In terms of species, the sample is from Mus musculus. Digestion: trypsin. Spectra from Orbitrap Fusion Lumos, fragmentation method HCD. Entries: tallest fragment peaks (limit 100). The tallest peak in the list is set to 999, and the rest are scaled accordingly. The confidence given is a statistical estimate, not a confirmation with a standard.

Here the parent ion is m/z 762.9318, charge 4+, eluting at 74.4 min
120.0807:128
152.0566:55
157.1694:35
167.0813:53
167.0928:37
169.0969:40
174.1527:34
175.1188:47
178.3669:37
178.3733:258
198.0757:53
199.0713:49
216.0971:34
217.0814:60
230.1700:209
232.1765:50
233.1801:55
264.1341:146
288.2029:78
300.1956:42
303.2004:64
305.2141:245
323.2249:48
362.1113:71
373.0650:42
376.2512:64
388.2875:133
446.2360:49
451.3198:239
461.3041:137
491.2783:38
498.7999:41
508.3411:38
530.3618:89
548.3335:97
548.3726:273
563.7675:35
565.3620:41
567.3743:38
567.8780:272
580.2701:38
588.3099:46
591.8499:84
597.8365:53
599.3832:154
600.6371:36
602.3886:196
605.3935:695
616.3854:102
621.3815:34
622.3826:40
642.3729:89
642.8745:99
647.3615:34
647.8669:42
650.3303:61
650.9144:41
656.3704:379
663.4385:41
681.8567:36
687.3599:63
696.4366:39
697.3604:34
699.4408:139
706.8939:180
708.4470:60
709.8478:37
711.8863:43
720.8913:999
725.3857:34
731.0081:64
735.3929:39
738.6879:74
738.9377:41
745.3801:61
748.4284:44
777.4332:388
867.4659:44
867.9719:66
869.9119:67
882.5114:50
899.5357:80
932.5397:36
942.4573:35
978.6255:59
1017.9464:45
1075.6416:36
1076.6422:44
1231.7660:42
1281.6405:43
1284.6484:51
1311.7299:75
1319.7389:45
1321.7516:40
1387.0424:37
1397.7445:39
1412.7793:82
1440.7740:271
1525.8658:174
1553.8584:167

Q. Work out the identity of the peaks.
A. {"169.0969": "int PA", "199.0713": "int SE-H2O", "217.0814": "int SE", "303.2004": "y3²⁺", "305.2141": "tag ion", "362.1113": "int PPS(ph)", "376.2512": "b1", "451.3198": "y1", "498.7999": "b7²⁺", "508.3411": "y2", "530.3618": "int PK(tmtpro)", "548.3335": "b8²⁺", "567.8780": "y5²⁺", "591.8499": "b9²⁺", "602.3886": "y6-H3PO4²⁺", "605.3935": "y3", "642.3729": "y6-H2O²⁺", "642.8745": "y6-H2O²⁺ iso1", "647.3615": "b10-H2O²⁺", "647.8669": "b10-H2O²⁺ iso1", "650.9144": "y7-H3PO4²⁺", "656.3704": "b10²⁺", "697.3604": "int S(ph)PK(tmtpro)", "699.4408": "y8-H3PO4²⁺", "711.8863": "b11-H2O²⁺", "720.8913": "b11²⁺", "748.4284": "y8²⁺", "777.4332": "b12²⁺", "882.5114": "b6-NH3", "899.5357": "b6", "1311.7299": "b10", "1412.7793": "a11", "1440.7740": "b11", "1525.8658": "a12", "1553.8584": "b12"}

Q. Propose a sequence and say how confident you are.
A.
1. (tmtpro)-ARPAQAPVSEELPPS(ph)PK(tmtpro)PGK(tmtpro) (very strong)

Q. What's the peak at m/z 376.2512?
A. mz=376.2512; ion=b1; description=the first residue (A), charge 1+

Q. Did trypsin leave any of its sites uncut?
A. None.